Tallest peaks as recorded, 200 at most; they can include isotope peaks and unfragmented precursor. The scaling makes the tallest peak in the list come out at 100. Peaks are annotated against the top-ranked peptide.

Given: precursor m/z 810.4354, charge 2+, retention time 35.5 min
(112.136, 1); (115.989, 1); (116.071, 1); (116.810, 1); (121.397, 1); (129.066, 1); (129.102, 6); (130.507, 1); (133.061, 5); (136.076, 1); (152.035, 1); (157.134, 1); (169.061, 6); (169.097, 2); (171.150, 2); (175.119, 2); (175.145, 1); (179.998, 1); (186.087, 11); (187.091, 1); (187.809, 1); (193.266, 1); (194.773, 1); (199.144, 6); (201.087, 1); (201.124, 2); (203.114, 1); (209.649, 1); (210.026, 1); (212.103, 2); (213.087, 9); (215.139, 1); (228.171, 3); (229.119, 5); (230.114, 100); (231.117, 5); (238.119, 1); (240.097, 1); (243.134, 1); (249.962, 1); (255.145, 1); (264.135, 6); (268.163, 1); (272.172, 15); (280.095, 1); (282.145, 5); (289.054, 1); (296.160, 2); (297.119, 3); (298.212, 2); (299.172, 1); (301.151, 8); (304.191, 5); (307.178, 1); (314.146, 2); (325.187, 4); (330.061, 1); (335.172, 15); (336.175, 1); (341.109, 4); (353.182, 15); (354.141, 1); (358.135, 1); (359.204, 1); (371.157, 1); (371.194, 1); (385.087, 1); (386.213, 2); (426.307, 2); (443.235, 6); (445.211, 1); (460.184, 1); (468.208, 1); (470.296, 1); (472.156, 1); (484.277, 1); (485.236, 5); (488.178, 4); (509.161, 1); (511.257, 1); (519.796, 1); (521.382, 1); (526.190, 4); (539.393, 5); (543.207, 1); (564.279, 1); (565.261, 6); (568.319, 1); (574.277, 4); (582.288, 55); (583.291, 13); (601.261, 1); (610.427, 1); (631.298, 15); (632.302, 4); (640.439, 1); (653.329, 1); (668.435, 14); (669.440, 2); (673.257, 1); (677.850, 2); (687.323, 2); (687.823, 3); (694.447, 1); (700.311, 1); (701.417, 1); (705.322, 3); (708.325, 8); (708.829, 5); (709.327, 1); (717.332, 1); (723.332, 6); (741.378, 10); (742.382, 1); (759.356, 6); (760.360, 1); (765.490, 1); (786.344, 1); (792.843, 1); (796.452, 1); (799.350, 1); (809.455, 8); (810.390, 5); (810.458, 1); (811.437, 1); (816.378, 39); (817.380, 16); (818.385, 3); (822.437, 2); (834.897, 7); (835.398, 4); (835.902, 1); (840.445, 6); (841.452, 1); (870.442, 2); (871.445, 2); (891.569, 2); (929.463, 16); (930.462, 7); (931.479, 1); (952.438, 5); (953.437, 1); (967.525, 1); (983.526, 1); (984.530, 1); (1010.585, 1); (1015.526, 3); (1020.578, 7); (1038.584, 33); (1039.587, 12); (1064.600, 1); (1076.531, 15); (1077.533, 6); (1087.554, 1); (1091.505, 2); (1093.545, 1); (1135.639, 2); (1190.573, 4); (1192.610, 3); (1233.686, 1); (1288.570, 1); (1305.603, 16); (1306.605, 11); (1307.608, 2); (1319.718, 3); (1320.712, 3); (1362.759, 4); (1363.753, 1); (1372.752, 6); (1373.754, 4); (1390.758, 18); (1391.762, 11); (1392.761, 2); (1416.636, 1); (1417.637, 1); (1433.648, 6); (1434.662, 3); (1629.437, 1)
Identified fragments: 133.061 (y1 +N); 230.114 (y2 +P); 301.151 (y3 +A); 485.236 (y5 +PS); 582.288 (y6 +P); 653.329 (y7 +A); 952.438 (y10 +PDS); 199.144 (b2 +VV); 298.212 (b3 +V); 426.307 (b4 +K); 539.393 (b5 +I); 668.435 (b6 +E); 765.490 (b7 +P); 484.277 (b9(2+) +DS); 1038.584 (b10 +A); 519.796 (b10(2+)); 1135.639 (b11 +P); 568.319 (b11(2+)); 1319.718 (b13 +PS); 1390.758 (b14 +A); 212.103 (y2-H2O); 213.087 (y2-NH3); 371.157 (y4-NH3); 468.208 (y5-NH3); 564.279 (y6-H2O); 565.261 (y6-NH3); 723.332 (y8-NH3); 521.382 (b5-H2O); 1020.578 (b10-H2O); 1372.752 (b14-H2O); 171.150 (a2); 640.439 (a6); 1010.585 (a10); 1362.759 (a14); 169.097 (int AP); 215.139 (int IE-CO); 228.171 (int VK); 243.134 (int IE); 264.135 (int PPS-H2O); 282.145 (int PPS); 353.182 (int SAPP); 470.296 (int VKIE); 231.117 (y2 13C); 583.291 (y6 13C); 669.440 (b6 13C); 953.437 (y10 13C); 1039.587 (b10 13C); 1320.712 (b13 13C); 1363.753 (a14 13C); 1373.754 (b14-H2O 13C); 1391.762 (b14 13C); 1392.761 (b14 13C2)
First choice: VVVKIEPDSAPPSAPN (very strong)
Formula: C72H118N18O24; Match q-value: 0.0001; From protein: Sll1481 protein (sll1481, P74617); Protein's organism: Synechocystis sp.; Precursor neutral mass: 1618.856 Da

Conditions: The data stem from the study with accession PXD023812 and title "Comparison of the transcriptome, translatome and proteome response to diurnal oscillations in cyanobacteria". Sample species: Synechocystis sp. PCC 6803 substr. GT-I. Sample details: strain: PCC 6803 substrain GT-I; material: cells; medium: BG-11; setting: turbidostat photobioreactor, artificial day-night light regime, 7% CO2. The digest was prepared with trypsin. Measured on Q Exactive HF (HCD).